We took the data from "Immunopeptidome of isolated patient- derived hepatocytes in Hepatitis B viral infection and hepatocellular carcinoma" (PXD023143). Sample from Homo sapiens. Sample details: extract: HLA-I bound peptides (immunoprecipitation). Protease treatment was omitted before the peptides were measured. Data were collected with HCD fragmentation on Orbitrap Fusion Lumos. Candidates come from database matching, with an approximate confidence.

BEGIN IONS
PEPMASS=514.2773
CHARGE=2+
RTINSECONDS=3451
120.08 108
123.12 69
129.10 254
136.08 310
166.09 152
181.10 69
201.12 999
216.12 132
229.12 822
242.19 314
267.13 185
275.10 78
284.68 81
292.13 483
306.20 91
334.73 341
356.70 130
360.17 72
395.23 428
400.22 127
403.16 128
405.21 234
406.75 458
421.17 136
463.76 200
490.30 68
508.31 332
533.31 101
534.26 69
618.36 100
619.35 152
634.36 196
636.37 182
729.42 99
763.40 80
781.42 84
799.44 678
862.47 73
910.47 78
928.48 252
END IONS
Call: VEYQIKTF
Certainty: 99%
PTMs: none
Chemical formula: C49H74N10O14
Theoretical neutral mass: 1026.5386 Da
Intensity explained: 74%
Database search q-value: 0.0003
Source protein: Carboxymethylenebutenolidase homolog (CMBL, Q96DG6)
Taxon: Homo sapiens
Peak assignments:
immonium F 120.08
immonium Y 136.08
y1 166.09
a2 201.12
b2 229.12
internal-IK 242.19
y2 267.13
internal-YQ 292.13
y3 395.23
y6++ 400.22
internal-EYQ-H2O 403.16
internal-YQI 405.21
internal-EYQ 421.17
y4-H2O 490.30
y4 508.31
internal-YQIK 533.31
internal-EYQI 534.26
y5-H2O 618.36
y5-NH3 619.35
y5 636.37
y6-H2O 781.42
y6 799.44
b7 862.47
y7-H2O 910.47
y7 928.48